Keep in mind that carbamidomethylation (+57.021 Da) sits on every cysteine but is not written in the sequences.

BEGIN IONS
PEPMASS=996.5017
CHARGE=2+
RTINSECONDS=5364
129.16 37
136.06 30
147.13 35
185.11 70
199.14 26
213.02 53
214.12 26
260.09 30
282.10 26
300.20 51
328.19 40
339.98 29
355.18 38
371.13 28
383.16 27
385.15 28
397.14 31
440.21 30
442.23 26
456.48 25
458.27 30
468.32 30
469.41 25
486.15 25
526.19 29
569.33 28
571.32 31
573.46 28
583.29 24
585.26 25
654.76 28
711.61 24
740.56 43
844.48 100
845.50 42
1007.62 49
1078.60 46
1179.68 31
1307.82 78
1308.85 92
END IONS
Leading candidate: VIDPDSWTAYPDTATVLK - fairly high, 90%
Mods: none
Calculated mass: 1990.9888 Da
Mass error: +0.0 ppm
Intensity explained: 39%
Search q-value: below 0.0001
Order taken from the database: V1-D3, P4-W7, P11-V16
Identified fragments:
147.13 → y1 +K
260.09 → y2 +L
844.48 → y8
1007.62 → y9 +Y
1078.60 → y10 +A
1179.68 → y11 +T
328.19 → b3 +VID
129.16 → y1-H2O
442.23 → y4-H2O
185.11 → a2
300.20 → a3
136.06 → immonium Y
845.50 → y8 M+1

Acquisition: Species: Mycolicibacterium smegmatis. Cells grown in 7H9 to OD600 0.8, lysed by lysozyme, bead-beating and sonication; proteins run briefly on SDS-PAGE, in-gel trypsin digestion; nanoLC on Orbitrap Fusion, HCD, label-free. Conditions of this sample: material: whole cells; medium: Middlebrook 7H9; time: mid-exponential phase (OD600 0.8); genotype: nagA deletion mutant. The digestion used trypsin. The data come from Orbitrap Fusion. Fragment tolerance: 0.5 m/z.